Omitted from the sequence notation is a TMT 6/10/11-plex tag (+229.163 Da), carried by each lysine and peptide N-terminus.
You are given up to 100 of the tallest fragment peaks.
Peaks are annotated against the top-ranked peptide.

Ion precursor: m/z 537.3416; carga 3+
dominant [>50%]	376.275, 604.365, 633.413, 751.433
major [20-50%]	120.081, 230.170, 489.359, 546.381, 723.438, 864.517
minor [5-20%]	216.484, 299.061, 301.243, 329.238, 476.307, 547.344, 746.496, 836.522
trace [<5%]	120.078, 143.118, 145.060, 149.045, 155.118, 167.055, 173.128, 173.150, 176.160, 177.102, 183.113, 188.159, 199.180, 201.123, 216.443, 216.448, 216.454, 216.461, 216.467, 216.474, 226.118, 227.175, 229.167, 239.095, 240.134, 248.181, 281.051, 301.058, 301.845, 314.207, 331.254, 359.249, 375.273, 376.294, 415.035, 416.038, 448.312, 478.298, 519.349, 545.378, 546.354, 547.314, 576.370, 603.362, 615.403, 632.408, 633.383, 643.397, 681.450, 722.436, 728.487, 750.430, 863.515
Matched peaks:
  376.275 y1 +K
  489.359 y2 +I
  546.381 y3 +G
  633.413 y4 +S
  746.496 y5 +L
  329.238 b1 +V
  476.307 b2 +F
  547.344 b3 +A
  604.365 b4 +G
  751.433 b5 +F
  864.517 b6 +L
  359.249 y1-NH3
  615.403 y4-H2O
  728.487 y5-H2O
  301.243 a1
  448.312 a2
  519.349 a3
  576.370 a4
  723.438 a5
  836.522 a6
  145.060 internal SG
  173.128 internal LS-CO
  183.113 internal LS-H2O
  199.180 internal LL-CO
  201.123 internal LS
  227.175 internal LL
  314.207 internal LLS
  120.081 imm(F)
  230.170 intact tag
Peptide call: VFAGFLLSGIK (prob. 99%)
Modifications: only the fixed ones
Calculated mass: 1609.0009 Da
Error: +1.3 ppm
Explained intensity: 87%
Backbone bonds with an ion: 10 of 10
Source protein: Hemocyanin type 1 (A0A7R6RYX0)
Residues: 1159-1169
Observed mass: 1609.003 Da
Order taken from the database: none

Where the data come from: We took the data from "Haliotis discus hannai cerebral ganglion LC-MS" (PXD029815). Material from Haliotis discus hannai was analysed. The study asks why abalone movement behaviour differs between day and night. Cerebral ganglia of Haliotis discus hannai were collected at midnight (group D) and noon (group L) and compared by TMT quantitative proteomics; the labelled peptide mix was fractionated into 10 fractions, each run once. Conditions of this sample: run type: fraction series; material: cerebral ganglion; time of day: 00:00 (group D) and 12:00 (group L) mixed in TMT set. Proteolysis: trypsin. Measured on LTQ FT (HCD).